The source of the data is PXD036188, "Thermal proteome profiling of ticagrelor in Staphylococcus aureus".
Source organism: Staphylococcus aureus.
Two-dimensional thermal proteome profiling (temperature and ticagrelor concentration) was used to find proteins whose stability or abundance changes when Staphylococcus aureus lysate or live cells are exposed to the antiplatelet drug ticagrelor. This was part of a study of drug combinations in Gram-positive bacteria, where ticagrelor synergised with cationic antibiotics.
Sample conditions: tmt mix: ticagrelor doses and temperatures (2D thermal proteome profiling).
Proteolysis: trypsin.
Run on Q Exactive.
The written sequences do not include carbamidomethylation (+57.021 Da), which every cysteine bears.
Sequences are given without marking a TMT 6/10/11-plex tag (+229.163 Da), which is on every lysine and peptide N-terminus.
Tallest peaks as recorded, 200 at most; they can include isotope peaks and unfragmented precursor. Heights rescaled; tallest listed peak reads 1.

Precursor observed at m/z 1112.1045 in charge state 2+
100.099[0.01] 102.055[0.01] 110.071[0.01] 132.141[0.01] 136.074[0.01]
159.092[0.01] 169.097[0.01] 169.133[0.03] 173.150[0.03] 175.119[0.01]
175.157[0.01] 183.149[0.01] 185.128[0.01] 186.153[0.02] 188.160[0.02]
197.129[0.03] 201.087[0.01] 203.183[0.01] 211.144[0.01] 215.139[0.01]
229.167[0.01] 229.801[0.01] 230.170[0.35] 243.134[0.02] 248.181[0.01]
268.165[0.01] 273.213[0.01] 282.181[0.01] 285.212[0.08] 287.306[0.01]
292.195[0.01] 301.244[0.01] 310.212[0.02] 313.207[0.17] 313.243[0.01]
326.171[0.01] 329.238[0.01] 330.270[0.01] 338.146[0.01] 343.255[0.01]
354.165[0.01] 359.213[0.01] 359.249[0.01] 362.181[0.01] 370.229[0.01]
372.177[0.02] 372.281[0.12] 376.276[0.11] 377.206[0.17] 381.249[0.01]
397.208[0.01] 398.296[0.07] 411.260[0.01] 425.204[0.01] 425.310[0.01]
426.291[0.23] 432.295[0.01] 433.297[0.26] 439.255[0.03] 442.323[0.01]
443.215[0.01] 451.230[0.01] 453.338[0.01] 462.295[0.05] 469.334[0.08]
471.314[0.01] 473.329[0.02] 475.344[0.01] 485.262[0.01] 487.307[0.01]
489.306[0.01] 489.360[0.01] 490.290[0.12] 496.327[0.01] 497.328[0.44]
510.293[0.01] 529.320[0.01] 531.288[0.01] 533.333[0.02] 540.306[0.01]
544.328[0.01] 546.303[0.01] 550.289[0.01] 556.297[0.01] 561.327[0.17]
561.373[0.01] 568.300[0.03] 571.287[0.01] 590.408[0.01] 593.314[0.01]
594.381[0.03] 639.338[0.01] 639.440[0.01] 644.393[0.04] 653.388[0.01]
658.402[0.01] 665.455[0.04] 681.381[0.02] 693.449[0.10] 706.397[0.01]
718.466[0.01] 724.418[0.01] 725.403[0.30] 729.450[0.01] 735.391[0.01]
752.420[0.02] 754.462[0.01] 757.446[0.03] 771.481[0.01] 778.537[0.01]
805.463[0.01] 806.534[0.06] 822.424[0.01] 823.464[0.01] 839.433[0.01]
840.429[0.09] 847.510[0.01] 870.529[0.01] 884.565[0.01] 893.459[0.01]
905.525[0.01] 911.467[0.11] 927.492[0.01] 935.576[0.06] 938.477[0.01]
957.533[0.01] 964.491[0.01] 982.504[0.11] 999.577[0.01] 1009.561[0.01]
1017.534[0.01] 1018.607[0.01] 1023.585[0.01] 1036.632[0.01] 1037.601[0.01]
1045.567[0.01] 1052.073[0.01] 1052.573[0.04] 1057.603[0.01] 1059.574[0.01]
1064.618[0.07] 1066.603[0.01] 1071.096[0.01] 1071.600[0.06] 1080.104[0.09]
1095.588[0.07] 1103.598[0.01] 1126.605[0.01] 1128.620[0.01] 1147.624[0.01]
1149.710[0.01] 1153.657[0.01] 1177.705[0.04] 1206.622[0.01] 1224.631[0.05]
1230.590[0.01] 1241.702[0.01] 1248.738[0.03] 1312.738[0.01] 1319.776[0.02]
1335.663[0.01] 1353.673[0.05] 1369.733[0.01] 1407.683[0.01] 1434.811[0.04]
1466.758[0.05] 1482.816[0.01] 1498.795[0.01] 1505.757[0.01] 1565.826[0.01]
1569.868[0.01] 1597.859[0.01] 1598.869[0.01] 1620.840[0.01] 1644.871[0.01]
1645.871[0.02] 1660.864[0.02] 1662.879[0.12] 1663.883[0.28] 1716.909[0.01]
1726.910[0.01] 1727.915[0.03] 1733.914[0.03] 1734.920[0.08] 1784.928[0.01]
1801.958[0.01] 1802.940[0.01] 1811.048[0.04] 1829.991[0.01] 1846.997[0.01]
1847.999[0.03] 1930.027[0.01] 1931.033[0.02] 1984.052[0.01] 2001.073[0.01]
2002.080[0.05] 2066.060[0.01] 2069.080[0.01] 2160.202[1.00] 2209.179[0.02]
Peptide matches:
1. M[Oxidation]IAPVLEELAADYEGK - high
Modifications: oxidation on M1 | Precursor mass error: +1.5 ppm | Explained intensity: 54% | Cleavages seen: 14 of 15 | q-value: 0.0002 | Residues whose order the peaks leave open: Y13-E14
Peaks accounted for:
* 102.055 = Imm-E
* 136.074 = Imm-Y
* 230.170 = tag ion
* 268.165 = int. APV
* 282.181 = int. IAP
* 310.212 = int. PVL
* 354.165 = int. LEE-H2O
* 359.249 = y1-NH3
* 372.177 = int. LEE
* 376.276 = y1
* 377.206 = b1
* 381.249 = int. IAPV
* 426.291 = b2-CH4SO
* 433.297 = y2
* 439.255 = int. PVLE
* 443.215 = int. EELA
* 462.295 = a2
* 485.262 = int. LEEL
* 490.290 = b2
* 497.328 = b3-CH4SO
* 533.333 = a3
* 544.328 = y3-H2O
* 561.327 = b3
* 568.300 = int. PVLEE
* 594.381 = b4-CH4SO
* 681.381 = int. PVLEEL
* 693.449 = b5-CH4SO
* 725.403 = y4
* 729.450 = a5
* 757.446 = b5
* 806.534 = b6-CH4SO
* 822.424 = y5-H2O
* 840.429 = y5
* 870.529 = b6
* 893.459 = y6-H2O
* 911.467 = y6
* 935.576 = b7-CH4SO
* 964.491 = y7-H2O
* 982.504 = y7
* 999.577 = b7
* 1064.618 = b8-CH4SO
* 1080.104 = parent-CH4SO++
* 1095.588 = y8
* 1103.598 = parent-NH3++
* 1128.620 = b8
* 1177.705 = b9-CH4SO
* 1206.622 = y9-H2O
* 1224.631 = y9
* 1241.702 = b9
* 1248.738 = b10-CH4SO
* 1312.738 = b10
* 1319.776 = b11-CH4SO
* 1335.663 = y10-H2O
* 1353.673 = y10
* 1434.811 = b12-CH4SO
* 1466.758 = y11
* 1498.795 = b12
* 1565.826 = y12
* 1597.859 = b13-CH4SO
* 1644.871 = y13-H2O
* 1662.879 = y13
* 1726.910 = b14-CH4SO
* 1733.914 = y14
* 1846.997 = y15